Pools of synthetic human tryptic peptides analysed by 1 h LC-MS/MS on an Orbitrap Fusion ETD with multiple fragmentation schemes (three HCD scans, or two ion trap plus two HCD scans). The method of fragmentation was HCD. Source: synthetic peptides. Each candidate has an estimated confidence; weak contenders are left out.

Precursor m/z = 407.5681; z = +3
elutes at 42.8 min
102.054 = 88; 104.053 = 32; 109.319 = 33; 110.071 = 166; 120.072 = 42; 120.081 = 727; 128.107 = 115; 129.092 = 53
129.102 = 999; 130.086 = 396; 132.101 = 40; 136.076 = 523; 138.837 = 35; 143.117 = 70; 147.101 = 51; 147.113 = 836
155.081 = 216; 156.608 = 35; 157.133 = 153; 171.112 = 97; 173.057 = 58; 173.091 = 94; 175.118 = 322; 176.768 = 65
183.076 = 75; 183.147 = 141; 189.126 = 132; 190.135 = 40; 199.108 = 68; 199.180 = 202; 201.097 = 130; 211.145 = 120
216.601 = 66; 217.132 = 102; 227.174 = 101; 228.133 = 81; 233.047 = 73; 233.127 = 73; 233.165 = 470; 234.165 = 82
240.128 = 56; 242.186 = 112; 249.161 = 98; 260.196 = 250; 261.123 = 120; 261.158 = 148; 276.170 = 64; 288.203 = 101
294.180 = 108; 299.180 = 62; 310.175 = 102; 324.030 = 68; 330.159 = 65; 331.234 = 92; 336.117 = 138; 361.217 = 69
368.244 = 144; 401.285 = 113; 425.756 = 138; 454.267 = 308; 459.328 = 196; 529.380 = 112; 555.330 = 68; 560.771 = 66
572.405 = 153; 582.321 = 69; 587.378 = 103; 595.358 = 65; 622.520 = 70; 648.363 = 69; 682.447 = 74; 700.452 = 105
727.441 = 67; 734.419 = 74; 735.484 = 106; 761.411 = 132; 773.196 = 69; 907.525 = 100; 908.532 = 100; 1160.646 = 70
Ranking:
1. EALGDYLKALK: 0.99
Modifications: none
Formula: C56H93N13O17
Precursor mass error: +1.0 ppm
Precursor neutral mass: 1219.682 Da
Fragment ions:
y1-H2O: 129.10
y1: 147.11
imm Y: 136.08
y1-NH3: 130.09
y8^2+: 454.27
y2: 260.20
y4: 459.33
y6^2+: 368.24
internal-GDY: 336.12
y7^2+: 425.76
y2-H2O: 242.19
y6: 735.48
y8 13C: 908.53
y8: 907.53
a2: 173.09
y3: 331.23
a1: 102.05
b2-H2O: 183.08